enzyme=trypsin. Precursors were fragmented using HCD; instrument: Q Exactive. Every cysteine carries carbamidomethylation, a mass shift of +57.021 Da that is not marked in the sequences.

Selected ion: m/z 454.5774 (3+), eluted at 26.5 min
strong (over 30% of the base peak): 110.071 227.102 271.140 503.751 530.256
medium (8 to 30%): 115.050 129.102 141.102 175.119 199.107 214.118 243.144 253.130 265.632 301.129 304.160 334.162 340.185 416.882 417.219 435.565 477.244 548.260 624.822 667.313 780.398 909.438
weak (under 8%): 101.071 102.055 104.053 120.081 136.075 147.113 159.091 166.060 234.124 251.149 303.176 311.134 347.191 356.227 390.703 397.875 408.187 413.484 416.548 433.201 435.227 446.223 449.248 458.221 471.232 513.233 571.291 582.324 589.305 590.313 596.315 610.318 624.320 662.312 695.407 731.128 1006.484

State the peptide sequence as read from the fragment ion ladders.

Since the precursor at m/z 454.5774 has charge 3+, its neutral mass is 1360.710 Da.

Starting from water plus a proton (19.018), the y series reads from the C-terminus:
y1 175.119: +156.101 = R
y2 304.160: +129.041 = E
y3 433.201: +129.041 = E
y4 530.256: +97.055 = P
y5 667.313: +137.057 = H
y6 780.398: +113.085 = L/I
y7 909.438: +129.040 = E
y8 1006.484: +97.046 = P
Step from the last y ion to MH+: 355.23 = a gap of unknown composition

b-ion series, N-terminus onward, starting at 1.007 (a proton):
b? 356.227: +355.220 = a gap of unknown composition
b? 582.324: +226.097 = maybe E + P; order not shown
b? 695.407: +113.083 = L/I

These singly charged ions give only part of the sequence: {355.220}PELHPEER. Leu and Ile weigh the same, so both are written L.

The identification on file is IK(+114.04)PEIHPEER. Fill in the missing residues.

355.220: IK(+114.04), 355.222 by calculation
Its calculated mass is 1360.710 Da, and the precursor gives 1360.710.

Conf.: very high
Assignments: E immonium at 102.055; H immonium at 110.071; y1 at 175.119; int PE-28 at 199.107; int PE at 227.102; int IH at 251.149; y4^2+ at 265.632; y2 at 304.160; y5^2+ at 334.162; int PEI at 340.185; b2 at 356.227; y6^2+ at 390.703; y9^3+ at 416.882; y3 at 433.201; y7-18^2+ at 446.223; int PEIH at 477.244; y8^2+ at 503.751; y4-17 at 513.233; y4 at 530.256; b4 at 582.324; y9^2+ at 624.822; y5 at 667.313; b5 at 695.407; y6 at 780.398; y7 at 909.438; y8 at 1006.484